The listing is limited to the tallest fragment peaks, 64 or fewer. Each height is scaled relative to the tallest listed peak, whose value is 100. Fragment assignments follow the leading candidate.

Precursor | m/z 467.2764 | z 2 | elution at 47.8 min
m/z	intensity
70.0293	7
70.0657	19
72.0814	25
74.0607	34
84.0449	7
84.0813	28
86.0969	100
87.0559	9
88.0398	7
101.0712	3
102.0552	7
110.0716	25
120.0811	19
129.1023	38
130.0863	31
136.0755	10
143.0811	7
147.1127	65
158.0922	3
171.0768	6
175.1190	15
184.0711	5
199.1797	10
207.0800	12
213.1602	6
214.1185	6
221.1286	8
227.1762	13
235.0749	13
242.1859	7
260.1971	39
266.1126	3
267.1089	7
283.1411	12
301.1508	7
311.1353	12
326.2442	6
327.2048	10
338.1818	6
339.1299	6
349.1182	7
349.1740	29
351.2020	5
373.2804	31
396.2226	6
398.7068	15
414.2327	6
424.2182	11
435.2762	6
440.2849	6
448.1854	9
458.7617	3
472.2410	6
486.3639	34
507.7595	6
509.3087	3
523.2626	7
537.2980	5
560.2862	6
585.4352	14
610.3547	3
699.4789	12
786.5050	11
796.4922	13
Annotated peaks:
- 86.0969: immonium L/I
- 147.1127: y1
- 260.1971: y2
- 129.1023: y1-H2O
- 486.3639: y4
- 373.2804: y3
- 130.0863: y1-NH3
- 84.0813: immonium K-NH3
- 72.0814: immonium V
- 585.4352: y5
- 235.0749: b2
- 227.1762: internal LL
- 207.0800: a2
- 699.4789: y6
- 283.1411: internal SNV-H2O
- 786.5050: y7
- 199.1797: internal LL-CO
- 327.2048: internal NVL
- 87.0559: immonium N
- 448.1854: b4
- 301.1508: internal SNV
- 349.1182: b3
- 242.1859: y2-H2O
- 435.2762: precursor-CH4SO++
- 414.2327: internal SNVL
- 171.0768: b2-CH4SO
- 213.1602: internal VL
- 326.2442: internal VLL
- 214.1185: internal NV
- 440.2849: internal NVLL
- 610.3547: b6-CH4SO
- 458.7617: precursor-NH3++
Peptide: M[Oxidation]SNVLLLK
Confidence in the match: almost certain, 99%
Molecular formula: C41H76N10O12S; Theoretical neutral mass: 932.5365 Da; Bond coverage: 7 of 7; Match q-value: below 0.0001; Residues the ladder does not order: none

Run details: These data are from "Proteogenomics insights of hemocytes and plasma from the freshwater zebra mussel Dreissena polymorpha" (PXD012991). Source species: Dreissena polymorpha. Proteolysis was carried out with trypsin. Recorded on Q Exactive.